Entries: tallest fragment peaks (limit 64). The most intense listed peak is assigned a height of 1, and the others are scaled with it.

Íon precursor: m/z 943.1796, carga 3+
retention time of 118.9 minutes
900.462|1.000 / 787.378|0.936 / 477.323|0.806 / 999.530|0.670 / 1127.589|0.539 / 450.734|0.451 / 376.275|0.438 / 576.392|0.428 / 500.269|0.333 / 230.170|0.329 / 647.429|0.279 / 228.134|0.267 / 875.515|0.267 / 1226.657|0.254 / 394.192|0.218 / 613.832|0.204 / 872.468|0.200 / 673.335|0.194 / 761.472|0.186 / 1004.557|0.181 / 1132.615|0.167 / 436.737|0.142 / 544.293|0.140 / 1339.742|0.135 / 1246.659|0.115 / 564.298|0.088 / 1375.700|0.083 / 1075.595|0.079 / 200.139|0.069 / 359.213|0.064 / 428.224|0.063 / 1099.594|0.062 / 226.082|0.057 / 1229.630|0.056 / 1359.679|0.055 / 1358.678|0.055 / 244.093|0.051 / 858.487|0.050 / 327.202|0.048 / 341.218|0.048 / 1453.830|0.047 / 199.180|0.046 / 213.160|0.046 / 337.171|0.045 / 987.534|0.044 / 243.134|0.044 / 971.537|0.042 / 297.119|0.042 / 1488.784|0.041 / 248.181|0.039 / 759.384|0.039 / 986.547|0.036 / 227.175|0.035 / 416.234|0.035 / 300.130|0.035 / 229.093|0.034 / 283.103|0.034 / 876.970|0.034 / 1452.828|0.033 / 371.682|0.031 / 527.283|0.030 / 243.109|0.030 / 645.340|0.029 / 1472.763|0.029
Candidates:
1. (tmt)-EGQENIVQVLLENGAENNAVTK(tmt) | very strong
PTMs: a TMT 6/10/11-plex tag on the N-terminus and a TMT 6/10/11-plex tag on K22
Elemental formula: C115[13C]8H205N31[15N]2O42
Calculated mass: 2826.5129 Da
Bonds covered: 21 of 21
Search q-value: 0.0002
Protein match: Ankyrin (Ank, Q24241)
Residues: 540-561
Taxon: Drosophila melanogaster
Measured neutral mass: 2826.517 Da
Assignments: 199.18 is int(LL-CO), 200.14 is int(NI-CO), 213.16 is int(IV), 226.08 is int(EN-H2O), 227.18 is int(LL), 228.13 is int(NI), 229.09 is int(NN), 230.17 is whole tag, 243.11 is int(NGA), 243.13 is int(LE), 244.09 is int(EN), 300.13 is int(NNA), 327.20 is int(NIV), 341.22 is int(IVQ), 359.21 is b1, 376.28 is y1, 416.23 is b2, 477.32 is y2, 544.29 is b3, 576.39 is y3, 645.34 is a4, 647.43 is y4, 673.34 is b4, 759.38 is a5, 761.47 is y5, 787.38 is b5, 858.49 is y6-NH3, 872.47 is a6, 875.52 is y6, 900.46 is b6, 971.54 is a7, 986.55 is y7-H2O, 987.53 is y7-NH3, 999.53 is b7, 1004.56 is y7, 1075.60 is y8, 1099.59 is a8, 1127.59 is b8, 1132.62 is y9, 1226.66 is b9, 1229.63 is y10-NH3, 1246.66 is y10, 1339.74 is b10, 1358.68 is y11-NH3, 1359.68 is y11-NH3 isotope, 1375.70 is y11, 1452.83 is b11, 1453.83 is b11 isotope, 1488.78 is y12

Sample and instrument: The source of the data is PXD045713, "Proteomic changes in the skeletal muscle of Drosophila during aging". The sample was taken from Drosophila melanogaster. Sample conditions: run type: fraction series; strain: w1118; material: thorax (skeletal muscle), male; mixed conditions: age 1 week and 8 weeks; fraction: 14. Proteolysis was carried out with trypsin. The instrument in this experiment was Orbitrap Fusion; ions were fragmented by HCD.